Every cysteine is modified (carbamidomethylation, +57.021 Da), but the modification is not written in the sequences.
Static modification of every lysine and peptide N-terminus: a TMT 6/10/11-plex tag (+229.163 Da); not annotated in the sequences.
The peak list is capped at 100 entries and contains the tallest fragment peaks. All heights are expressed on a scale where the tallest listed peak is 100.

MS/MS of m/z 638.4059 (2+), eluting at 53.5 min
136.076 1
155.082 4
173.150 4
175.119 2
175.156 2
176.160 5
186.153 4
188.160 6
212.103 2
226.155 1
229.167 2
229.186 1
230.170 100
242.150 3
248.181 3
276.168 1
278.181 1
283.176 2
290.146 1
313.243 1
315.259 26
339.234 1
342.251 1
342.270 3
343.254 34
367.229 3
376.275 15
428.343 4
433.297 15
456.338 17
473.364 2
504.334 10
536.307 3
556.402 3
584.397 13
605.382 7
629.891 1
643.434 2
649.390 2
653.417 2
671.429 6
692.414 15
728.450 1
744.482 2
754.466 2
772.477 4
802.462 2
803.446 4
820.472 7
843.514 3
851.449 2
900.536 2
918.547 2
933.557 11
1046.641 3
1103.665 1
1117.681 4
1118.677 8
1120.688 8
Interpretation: ILQSTAGK [0.99]
PTMs: only the fixed ones
Monoisotopic mass: 1274.7964 Da
Backbone bonds with an ion: 7 of 7
From protein: Maleylacetoacetate isomerase (Gstz1, Q9WVL0)
Position in protein: 145-152
Protein's organism: Mus musculus
Observed mass: 1274.797 Da
Order taken from the database: none
Interpreted peaks: 376.275 -> y_1 +K, 433.297 -> y_2 +G, 504.334 -> y_3 +A, 605.382 -> y_4 +T, 692.414 -> y_5 +S, 820.472 -> y_6 +Q, 933.557 -> y_7 +L, 343.254 -> b_1 +I, 456.338 -> b_2 +L, 584.397 -> b_3 +Q, 671.429 -> b_4 +S, 772.477 -> b_5 +T, 843.514 -> b_6 +A, 900.536 -> b_7 +G, 802.462 -> y_6-H2O, 803.446 -> y_6-NH3, 653.417 -> b_4-H2O, 754.466 -> b_5-H2O, 315.259 -> a_1, 428.343 -> a_2, 556.402 -> a_3, 643.434 -> a_4, 744.482 -> a_5, 629.891 -> parent-NH3²⁺, 242.150 -> internal LQ, 230.170 -> intact tag

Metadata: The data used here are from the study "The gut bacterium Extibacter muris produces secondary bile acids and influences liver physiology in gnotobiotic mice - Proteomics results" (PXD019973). Source organism: Mus musculus. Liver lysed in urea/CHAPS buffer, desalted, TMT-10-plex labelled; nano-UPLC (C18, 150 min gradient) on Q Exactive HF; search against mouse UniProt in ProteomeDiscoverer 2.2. Sample details: material: liver. The digestion used trypsin. The data come from Q Exactive HF.